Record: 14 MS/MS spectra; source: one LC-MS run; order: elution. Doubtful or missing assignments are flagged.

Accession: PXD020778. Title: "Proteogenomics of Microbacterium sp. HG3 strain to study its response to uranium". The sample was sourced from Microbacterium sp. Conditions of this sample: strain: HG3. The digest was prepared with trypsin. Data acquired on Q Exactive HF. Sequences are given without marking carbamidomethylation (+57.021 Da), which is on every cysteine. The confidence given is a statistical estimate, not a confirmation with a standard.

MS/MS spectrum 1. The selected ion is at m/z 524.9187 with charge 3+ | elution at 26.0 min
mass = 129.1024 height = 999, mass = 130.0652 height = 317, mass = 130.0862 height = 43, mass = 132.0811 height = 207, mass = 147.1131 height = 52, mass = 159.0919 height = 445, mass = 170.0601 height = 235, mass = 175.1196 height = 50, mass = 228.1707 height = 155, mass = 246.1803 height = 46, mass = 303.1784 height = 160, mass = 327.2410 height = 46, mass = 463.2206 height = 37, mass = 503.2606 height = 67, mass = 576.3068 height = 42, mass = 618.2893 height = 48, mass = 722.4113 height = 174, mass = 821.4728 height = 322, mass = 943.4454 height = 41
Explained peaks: 175.1196: y_1 +R | 303.1784: y_2 +Q | 503.2606: y_4 +AE | 618.2893: y_5 +D | 943.4454: y_8 +PDL | 463.2206: y_8-H2O++ | 159.0919: Imm-W
Best match: WTGERPDLDAEQR 90%

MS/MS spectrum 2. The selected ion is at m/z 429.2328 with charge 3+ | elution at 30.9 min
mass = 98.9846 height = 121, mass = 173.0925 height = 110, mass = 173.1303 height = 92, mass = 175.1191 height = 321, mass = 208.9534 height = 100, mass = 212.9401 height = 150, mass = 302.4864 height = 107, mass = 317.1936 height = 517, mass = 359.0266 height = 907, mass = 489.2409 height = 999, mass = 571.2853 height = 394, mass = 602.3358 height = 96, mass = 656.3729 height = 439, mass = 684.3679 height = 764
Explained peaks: 175.1191: y_1 +R | 317.1936: y_3 +AA | 489.2409: y_5 +GD | 571.2853: b_5 | 684.3679: b_6 +L | 656.3729: a_6
Best match: ERVEGLIGDAAR 90%

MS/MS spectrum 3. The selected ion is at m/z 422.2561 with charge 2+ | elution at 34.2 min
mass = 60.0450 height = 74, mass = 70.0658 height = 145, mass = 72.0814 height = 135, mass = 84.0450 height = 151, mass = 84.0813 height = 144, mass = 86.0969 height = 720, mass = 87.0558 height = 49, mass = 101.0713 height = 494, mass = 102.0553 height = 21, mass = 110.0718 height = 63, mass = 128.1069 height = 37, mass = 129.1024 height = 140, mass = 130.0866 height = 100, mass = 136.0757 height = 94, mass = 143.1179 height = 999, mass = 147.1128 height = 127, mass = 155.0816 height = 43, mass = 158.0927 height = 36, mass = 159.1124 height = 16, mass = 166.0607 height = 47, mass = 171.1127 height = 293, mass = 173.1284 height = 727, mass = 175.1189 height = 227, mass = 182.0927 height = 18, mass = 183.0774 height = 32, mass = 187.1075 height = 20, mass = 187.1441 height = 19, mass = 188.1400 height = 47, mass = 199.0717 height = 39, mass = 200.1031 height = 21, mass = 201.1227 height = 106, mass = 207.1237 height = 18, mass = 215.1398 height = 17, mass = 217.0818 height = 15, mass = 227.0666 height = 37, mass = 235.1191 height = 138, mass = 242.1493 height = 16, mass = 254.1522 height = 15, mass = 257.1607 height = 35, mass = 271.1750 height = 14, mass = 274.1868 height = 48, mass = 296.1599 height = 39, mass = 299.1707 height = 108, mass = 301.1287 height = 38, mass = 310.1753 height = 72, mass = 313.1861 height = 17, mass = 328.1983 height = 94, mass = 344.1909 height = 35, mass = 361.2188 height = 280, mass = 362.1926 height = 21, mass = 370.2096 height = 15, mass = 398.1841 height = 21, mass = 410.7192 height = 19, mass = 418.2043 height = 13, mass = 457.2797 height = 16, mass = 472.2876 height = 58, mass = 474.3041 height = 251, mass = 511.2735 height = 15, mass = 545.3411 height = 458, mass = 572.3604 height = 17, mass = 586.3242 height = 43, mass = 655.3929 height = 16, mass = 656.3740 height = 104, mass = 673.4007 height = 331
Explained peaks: 175.1189: y_1 +R | 274.1868: y_2 +V | 361.2188: y_3 +S | 474.3041: y_4 +L | 545.3411: y_5 +A | 673.4007: y_6 +Q | 171.1127: b_2 +GL | 299.1707: b_3 +Q | 370.2096: b_4 +A | 158.0927: y_1-NH3 | 257.1607: y_2-NH3 | 344.1909: y_3-NH3 | 457.2797: y_4-NH3 | 655.3929: y_6-H2O | 656.3740: y_6-NH3 | 328.1983: y_6-H2O++ | 143.1179: a_2 | 271.1750: a_3 | 159.1124: int. SV-CO | 173.1284: int. LS-CO | 187.1075: int. SV | 200.1031: int. QA | 201.1227: int. LS | 242.1493: int. LQ | 313.1861: int. LQA | 60.0450: Imm-S | 72.0814: Imm-V | 84.0450: Imm-Q-NH3 | 86.0969: Imm-L/I | 101.0713: Imm-Q
Best match: GLQALSVR 99%

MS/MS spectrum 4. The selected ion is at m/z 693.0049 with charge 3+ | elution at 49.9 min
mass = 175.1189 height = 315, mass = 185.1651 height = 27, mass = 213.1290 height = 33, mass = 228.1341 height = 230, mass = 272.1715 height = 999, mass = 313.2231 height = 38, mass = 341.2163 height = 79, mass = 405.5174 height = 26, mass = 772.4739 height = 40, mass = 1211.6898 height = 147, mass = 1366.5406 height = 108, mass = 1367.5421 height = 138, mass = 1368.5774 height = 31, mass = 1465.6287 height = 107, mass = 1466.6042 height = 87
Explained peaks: 175.1189: y_1 +R | 272.1715: y_2 +P | 228.1341: b_3 +GGL | 341.2163: b_4 +I | 313.2231: a_4
Best match: GGLIVSCQAYPGEAMRDPR 60%

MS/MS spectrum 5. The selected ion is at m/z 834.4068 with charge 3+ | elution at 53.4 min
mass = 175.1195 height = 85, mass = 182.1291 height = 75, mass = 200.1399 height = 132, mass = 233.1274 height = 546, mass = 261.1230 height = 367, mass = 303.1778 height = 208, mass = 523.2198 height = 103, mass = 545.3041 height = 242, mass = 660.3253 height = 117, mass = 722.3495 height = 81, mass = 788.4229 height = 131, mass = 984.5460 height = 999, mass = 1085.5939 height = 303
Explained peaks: 175.1195: y_1 +R | 303.1778: y_3 +GA | 545.3041: y_5 +IE | 660.3253: y_6 +D | 788.4229: y_7 +K | 984.5460: y_9 +PV | 1085.5939: y_10 +T | 200.1399: b_2 +KA | 722.3495: b_6 | 182.1291: b_2-H2O | 233.1274: int. PY-CO | 261.1230: int. PY | 523.2198: int. PYFD
Best match: KAPYFDGM[Oxidation]TM[Oxidation]ELTPVKDIEGAR 90%

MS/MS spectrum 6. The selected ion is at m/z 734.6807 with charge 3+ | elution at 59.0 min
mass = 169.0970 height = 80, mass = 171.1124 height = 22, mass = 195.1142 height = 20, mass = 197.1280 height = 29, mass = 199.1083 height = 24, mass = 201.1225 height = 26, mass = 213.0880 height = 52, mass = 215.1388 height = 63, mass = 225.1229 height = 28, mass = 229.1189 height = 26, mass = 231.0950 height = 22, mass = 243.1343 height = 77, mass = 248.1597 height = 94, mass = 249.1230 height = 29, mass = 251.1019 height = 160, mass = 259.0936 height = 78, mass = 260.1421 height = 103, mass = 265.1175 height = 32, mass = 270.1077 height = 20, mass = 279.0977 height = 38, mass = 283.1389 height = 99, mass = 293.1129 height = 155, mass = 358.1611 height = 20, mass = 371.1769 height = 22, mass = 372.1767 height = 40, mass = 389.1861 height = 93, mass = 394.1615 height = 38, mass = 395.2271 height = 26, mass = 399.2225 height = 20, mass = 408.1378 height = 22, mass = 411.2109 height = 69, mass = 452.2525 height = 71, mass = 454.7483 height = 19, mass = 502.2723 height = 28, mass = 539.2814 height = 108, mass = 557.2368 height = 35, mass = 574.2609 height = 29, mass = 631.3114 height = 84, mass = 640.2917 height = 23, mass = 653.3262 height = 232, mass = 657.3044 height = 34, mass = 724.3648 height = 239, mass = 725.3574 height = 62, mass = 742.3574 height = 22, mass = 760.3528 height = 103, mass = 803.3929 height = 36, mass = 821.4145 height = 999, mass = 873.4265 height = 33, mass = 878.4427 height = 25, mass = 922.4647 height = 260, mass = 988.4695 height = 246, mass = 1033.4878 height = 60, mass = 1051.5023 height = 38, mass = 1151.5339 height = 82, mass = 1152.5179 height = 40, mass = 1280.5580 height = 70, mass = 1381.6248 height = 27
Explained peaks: 248.1597: y_2 +TK | 395.2271: y_3 +F | 452.2525: y_4 +G | 539.2814: y_5 +S | 653.3262: y_6 +N | 724.3648: y_7 +A | 821.4145: y_8 +P | 411.2109: y_8++ | 922.4647: y_9 +T | 1051.5023: y_10 +E | 260.1421: b_2 +MK | 389.1861: b_3 +E | 502.2723: b_4 +L | 631.3114: b_5 +E | 760.3528: b_6 +E | 873.4265: b_7 +L | 988.4695: b_8 +D | 1151.5339: b_9 +Y | 1280.5580: b_10 +E | 1381.6248: b_11 +T | 803.3929: y_8-H2O | 1033.4878: y_10-H2O | 371.1769: b_3-H2O | 169.0970: int. PA | 171.1124: int. TP-CO | 199.1083: int. TP | 201.1225: int. LD-CO | 213.0880: int. ET-H2O | 215.1388: int. EL-CO | 225.1229: int. EL-H2O | 229.1189: int. LD | 231.0950: int. ET | 243.1343: int. EL | 249.1230: int. FT | 251.1019: int. DY-CO | 259.0936: int. EE | 265.1175: int. YE-CO | 279.0977: int. DY | 283.1389: int. PAN | 293.1129: int. YE | 358.1611: int. ELD | 372.1767: int. ELE | 394.1615: int. YET | 408.1378: int. DYE | 574.2609: int. PANSGF
Best match: MKELEELDYETPANSGFTK 99%

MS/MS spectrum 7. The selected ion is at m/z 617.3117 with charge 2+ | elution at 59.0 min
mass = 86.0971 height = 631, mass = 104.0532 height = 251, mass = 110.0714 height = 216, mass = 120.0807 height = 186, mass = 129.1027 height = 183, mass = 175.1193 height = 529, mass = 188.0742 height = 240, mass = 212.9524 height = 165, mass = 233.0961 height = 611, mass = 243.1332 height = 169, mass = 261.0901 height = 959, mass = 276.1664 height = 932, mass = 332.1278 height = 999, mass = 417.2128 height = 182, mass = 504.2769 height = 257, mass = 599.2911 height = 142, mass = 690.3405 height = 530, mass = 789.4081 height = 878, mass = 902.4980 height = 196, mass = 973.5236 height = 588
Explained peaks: 175.1193: y_1 +R | 276.1664: y_2 +T | 504.2769: y_4 +LD | 690.3405: y_6 +AD | 789.4081: y_7 +V | 902.4980: y_8 +I | 973.5236: y_9 +A | 261.0901: b_2 +ME | 332.1278: b_3 +A | 233.0961: a_2 | 86.0971: Imm-L/I | 104.0532: Imm-M
Best match: MEAIVADLDTR 99%

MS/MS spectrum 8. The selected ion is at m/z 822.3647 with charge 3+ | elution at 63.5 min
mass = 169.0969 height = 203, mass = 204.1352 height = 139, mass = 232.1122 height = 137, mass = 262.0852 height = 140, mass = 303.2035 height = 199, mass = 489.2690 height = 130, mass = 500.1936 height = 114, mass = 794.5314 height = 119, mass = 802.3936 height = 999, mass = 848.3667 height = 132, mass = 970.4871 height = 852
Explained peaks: 204.1352: y_2 +GK | 303.2035: y_3 +V | 489.2690: y_5 +AD | 802.3936: y_8 +PTD | 970.4871: y_10 +PA | 169.0969: int. PA | 262.0852: int. TC
Best match: EAGFNSEITCVDGDPAPTDADVGK 90%

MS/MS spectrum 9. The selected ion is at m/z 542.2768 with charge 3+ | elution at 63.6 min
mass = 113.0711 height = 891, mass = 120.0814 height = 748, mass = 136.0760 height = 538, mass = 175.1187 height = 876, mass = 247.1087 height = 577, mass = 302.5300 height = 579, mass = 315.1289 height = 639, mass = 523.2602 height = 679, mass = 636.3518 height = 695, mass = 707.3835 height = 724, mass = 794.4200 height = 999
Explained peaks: 175.1187: y_1 +R | 523.2602: y_4 +NAY | 636.3518: y_5 +L | 707.3835: y_6 +A | 794.4200: y_7 +S | 136.0760: Imm-Y
Best match: GMQISTNVSALNAYR 90%

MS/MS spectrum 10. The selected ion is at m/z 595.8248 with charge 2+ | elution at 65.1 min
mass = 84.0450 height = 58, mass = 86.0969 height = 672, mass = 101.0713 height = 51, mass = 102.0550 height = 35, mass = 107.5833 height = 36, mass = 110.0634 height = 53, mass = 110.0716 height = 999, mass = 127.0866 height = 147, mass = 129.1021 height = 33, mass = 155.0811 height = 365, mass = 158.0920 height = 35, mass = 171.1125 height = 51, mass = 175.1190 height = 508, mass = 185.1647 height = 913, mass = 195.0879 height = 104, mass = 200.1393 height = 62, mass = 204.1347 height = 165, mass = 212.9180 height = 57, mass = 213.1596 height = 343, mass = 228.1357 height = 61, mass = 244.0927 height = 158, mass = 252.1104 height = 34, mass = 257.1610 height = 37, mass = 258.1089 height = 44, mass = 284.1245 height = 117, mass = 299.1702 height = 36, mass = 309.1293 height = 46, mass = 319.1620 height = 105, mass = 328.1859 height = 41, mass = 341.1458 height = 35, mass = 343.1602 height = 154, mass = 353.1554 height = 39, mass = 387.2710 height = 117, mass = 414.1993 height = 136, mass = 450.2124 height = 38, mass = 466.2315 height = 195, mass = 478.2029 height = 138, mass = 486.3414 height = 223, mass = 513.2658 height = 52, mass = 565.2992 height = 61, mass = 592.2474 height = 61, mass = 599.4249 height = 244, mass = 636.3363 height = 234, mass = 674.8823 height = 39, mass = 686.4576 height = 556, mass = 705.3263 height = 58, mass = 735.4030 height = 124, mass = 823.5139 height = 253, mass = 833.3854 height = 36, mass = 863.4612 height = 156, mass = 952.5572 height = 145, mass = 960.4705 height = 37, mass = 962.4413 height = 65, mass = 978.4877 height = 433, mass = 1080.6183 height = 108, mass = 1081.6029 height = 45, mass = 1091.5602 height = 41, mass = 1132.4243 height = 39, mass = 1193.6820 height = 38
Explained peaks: 204.1347: y_2 +GK | 319.1620: y_3 +D | 466.2315: y_4 +F | 565.2992: y_5 +V | 636.3363: y_6 +A | 735.4030: y_7 +V | 863.4612: y_9 +GA | 978.4877: y_10 +D | 1091.5602: y_11 +L | 213.1596: b_2 +VL | 328.1859: b_3 +D | 129.1021: y_1-H2O | 960.4705: y_10-H2O | 185.1647: a_2 | 228.1357: int. GAV | 244.0927: int. DGA | 299.1702: int. GAVA | 343.1602: int. DGAV | 86.0969: Imm-L/I
Best match: VLDGAVAVFDGK 99%

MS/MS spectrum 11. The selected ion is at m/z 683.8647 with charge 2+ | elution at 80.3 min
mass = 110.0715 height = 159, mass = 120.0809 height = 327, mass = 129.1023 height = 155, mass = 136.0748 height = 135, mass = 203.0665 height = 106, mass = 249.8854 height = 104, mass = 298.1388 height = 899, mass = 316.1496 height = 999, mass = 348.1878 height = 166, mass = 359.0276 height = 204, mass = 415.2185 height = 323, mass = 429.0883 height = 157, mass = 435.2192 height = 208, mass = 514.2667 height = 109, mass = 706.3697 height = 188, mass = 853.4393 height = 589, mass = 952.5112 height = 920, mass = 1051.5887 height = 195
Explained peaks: 348.1878: y_4 | 435.2192: y_5 +S | 706.3697: y_8 +TGL | 853.4393: y_9 +F | 952.5112: y_10 +V | 1051.5887: y_11 +V | 203.0665: b_2 +DS | 316.1496: b_3 +L | 415.2185: b_4 +V | 129.1023: y_1-H2O | 298.1388: b_3-H2O | 120.0809: Imm-F
Best match: DSLVVFTGLSGSGK 99%

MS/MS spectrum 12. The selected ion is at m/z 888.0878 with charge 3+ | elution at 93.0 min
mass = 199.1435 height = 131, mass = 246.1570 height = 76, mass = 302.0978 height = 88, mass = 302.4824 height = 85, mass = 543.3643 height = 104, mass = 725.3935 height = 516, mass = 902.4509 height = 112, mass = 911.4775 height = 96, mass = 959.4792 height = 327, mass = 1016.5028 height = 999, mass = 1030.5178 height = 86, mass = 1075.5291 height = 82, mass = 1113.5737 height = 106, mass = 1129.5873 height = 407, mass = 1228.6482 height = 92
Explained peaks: 246.1570: y_2 +AR | 543.3643: y_5 +ALL | 902.4509: y_8 +DED | 959.4792: y_9 +G | 1016.5028: y_10 +G | 1129.5873: y_11 +L | 1228.6482: y_12 +V | 302.0978: int. GDE
Best match: AMADAAAQEQTGMSAVLGGDEDALLAR 90%

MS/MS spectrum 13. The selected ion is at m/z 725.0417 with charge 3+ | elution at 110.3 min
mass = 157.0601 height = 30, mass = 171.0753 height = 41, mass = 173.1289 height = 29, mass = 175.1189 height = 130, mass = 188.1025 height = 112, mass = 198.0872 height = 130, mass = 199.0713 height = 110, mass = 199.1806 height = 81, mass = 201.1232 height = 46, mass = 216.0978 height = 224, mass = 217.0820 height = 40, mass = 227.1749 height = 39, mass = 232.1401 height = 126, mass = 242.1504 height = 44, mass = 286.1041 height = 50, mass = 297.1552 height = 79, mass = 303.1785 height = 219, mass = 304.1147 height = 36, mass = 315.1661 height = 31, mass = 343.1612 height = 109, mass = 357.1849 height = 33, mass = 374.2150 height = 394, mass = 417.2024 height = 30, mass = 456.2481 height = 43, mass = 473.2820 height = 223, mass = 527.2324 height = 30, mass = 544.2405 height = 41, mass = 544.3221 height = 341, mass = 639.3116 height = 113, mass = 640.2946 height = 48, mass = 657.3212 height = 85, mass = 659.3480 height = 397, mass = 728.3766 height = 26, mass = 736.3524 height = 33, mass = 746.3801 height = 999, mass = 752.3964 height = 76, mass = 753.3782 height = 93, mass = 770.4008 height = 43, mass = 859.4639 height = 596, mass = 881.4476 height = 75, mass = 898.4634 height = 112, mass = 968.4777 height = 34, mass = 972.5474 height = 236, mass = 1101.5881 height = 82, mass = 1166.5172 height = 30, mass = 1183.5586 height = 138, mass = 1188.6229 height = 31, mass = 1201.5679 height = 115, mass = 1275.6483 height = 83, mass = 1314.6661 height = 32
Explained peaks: 175.1189: y_1 +R | 232.1401: y_2 +G | 303.1785: y_3 +A | 374.2150: y_4 +A | 473.2820: y_5 +V | 544.3221: y_6 +A | 659.3480: y_7 +D | 746.3801: y_8 +S | 859.4639: y_9 +I | 972.5474: y_10 +I | 1101.5881: y_11 +E | 1188.6229: y_12 +S | 1275.6483: y_13 +S | 216.0978: b_2 +NT | 315.1661: b_3 +V | 544.2405: b_5 +ND | 657.3212: b_6 +L | 770.4008: b_7 +L | 898.4634: b_8 +Q | 1201.5679: b_11 +SSE | 1314.6661: b_12 +I | 357.1849: y_4-NH3 | 198.0872: b_2-H2O | 199.0713: b_2-NH3 | 297.1552: b_3-H2O | 639.3116: b_6-H2O | 640.2946: b_6-NH3 | 752.3964: b_7-H2O | 753.3782: b_7-NH3 | 968.4777: b_9-NH3 | 1183.5586: b_11-H2O | 188.1025: a_2 | 173.1289: int. TV-CO | 199.1806: int. LL-CO | 201.1232: int. TV | 217.0820: int. SE | 227.1749: int. LL | 242.1504: int. LQ | 286.1041: int. SSE-H2O | 304.1147: int. SSE | 343.1612: int. NDL | 456.2481: int. NDLL
Best match: NTVNDLLQSSEIISDAVAAGR 99%

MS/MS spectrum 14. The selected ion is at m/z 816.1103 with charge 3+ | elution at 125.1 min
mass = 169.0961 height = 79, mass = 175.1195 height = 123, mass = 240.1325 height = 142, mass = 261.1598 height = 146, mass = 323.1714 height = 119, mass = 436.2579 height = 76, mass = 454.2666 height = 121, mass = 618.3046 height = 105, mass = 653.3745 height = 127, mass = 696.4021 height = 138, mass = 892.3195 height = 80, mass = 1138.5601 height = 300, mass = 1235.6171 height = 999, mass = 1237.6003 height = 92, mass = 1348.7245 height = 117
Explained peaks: 175.1195: y_1 +R | 653.3745: y_5 | 1138.5601: y_9 | 1235.6171: y_10 +P | 618.3046: y_10++ | 1348.7245: y_11 +L | 169.0961: int. PA | 240.1325: int. PAA | 261.1598: int. IF | 454.2666: int. PAATL
Best match: AAEPAATLIFLLPPSWDELVHR 60%